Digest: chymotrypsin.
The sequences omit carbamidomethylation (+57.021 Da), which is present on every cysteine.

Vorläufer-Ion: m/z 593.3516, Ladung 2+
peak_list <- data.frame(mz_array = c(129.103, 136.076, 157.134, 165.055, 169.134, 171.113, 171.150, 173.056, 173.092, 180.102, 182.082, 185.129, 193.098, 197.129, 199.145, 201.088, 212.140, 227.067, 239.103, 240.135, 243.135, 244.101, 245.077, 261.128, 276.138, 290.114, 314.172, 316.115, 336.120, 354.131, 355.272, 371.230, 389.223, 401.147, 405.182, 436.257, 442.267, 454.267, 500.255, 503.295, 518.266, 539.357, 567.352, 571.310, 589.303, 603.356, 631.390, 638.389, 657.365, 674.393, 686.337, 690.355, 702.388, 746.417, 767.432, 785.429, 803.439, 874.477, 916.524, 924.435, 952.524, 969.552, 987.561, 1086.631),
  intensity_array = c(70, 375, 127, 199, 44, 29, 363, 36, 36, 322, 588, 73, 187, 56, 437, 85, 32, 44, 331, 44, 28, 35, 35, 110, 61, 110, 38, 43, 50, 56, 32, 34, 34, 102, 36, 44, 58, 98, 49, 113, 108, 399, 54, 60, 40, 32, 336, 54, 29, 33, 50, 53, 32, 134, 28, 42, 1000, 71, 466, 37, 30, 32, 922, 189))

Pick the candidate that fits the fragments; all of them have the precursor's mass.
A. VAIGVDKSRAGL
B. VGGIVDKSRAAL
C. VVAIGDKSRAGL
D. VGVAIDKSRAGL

C fits best. Matching b and y ions: 5 for A, 1 for B, 8 for C and 4 for D.

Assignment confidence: 0.99
What each peak is: y5 503.295, y6 +K 631.390, y7 +D 746.417, y8 +G 803.439, y9 +I 916.524, y10 +A 987.561, y11 +V 1086.631, b2 +VV 199.145, y2-18 171.113, y8-18 785.429, y10-18 969.552, a2 171.150, int. AI-28 157.134, int. GD 173.056, int. AI 185.129